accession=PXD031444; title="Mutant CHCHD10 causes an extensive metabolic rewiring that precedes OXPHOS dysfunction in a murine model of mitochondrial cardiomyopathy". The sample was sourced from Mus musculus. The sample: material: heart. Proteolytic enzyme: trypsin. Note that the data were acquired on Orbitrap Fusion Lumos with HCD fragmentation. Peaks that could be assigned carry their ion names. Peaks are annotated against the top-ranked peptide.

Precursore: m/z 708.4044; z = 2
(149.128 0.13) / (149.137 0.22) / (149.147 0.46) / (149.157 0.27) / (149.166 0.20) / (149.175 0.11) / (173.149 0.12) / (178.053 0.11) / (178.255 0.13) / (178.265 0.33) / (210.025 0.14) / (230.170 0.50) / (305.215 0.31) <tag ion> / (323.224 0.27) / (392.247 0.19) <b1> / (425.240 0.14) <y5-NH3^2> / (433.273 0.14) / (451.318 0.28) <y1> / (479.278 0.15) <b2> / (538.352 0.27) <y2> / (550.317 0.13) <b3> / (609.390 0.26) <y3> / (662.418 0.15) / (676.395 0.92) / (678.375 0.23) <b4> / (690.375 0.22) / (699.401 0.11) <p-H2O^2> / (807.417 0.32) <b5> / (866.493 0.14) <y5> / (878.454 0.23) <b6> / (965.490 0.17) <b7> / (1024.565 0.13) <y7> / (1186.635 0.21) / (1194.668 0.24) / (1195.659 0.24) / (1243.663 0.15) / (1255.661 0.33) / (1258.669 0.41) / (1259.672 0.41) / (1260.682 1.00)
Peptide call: [TMTpro]-SSAQEASK[TMTpro] 99%
PTMs: a TMTpro tag on the N-terminus and a TMTpro tag on K8
Cleavages seen: 7 of 7
Protein match: Delta(3,5)-Delta(2,4)-dienoyl-CoA isomerase, mitochondrial (Ech1, O35459)
Taxon: Mus musculus
Neutral mass: 1414.794 Da
Specificity: one end was not made by the enzyme
Residues whose order the peaks leave open: none